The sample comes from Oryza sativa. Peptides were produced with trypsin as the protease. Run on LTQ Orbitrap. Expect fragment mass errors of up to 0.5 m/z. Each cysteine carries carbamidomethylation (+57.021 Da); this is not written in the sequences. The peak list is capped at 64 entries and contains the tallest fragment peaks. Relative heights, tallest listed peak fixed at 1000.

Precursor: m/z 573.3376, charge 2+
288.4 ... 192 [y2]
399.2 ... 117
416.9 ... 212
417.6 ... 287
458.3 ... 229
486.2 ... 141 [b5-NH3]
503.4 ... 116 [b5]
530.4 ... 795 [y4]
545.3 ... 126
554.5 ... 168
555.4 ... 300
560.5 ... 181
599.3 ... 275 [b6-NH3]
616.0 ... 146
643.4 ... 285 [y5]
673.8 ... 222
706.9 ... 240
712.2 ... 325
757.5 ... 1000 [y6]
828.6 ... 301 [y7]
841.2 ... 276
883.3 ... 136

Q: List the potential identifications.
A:
1. FGLANLLELR [almost certain]

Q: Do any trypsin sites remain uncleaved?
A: None.